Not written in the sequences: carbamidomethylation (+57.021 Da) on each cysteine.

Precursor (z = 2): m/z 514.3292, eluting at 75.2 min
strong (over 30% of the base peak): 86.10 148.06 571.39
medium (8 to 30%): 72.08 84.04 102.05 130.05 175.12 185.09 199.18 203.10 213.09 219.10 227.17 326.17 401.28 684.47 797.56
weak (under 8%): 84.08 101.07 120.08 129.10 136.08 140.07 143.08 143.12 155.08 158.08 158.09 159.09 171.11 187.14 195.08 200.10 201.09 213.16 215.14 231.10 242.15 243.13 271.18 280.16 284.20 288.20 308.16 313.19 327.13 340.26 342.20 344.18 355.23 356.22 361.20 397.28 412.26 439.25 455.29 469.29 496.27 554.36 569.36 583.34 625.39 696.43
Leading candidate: ETLLGLILR, very strong, 99%
PTMs: none | Molecular formula: C47H86N12O13 | Precursor error: +0.1 ppm | Intensity explained: 69% | Backbone bonds with an ion: 6 of 8 | Order not fixed by the main ion series: E1-T2, G5-L6
Fragment annotation: 84.04 is immonium E-H2O, 86.10 is immonium L/I, 102.05 is a1, 143.12 is int. LG-CO, 158.09 is y1-NH3, 171.11 is int. LG, 175.12 is y1, 187.14 is int. TL-CO, 199.18 is int. LL-CO, 203.10 is a2, 213.09 is b2-H2O, 215.14 is int. TL, 227.17 is int. LL, 231.10 is b2, 271.18 is y2-NH3, 284.20 is int. LLG, 288.20 is y2, 326.17 is b3-H2O, 340.26 is int. LIL, 344.18 is b3, 397.28 is int. LLGL, 401.28 is y3, 439.25 is b4-H2O, 496.27 is b5-H2O, 554.36 is y5-NH3, 571.39 is y5, 684.47 is y6, 797.56 is y7

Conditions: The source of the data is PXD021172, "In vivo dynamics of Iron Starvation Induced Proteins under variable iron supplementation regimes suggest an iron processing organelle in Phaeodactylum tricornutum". The sample comes from Phaeodactylum tricornutum. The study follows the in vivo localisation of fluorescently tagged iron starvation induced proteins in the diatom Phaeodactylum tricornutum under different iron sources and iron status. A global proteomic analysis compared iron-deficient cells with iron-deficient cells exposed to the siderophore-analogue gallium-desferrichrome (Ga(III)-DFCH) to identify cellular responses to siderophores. Enzyme used for proteolysis: trypsin. The measurements were made on Q Exactive Plus.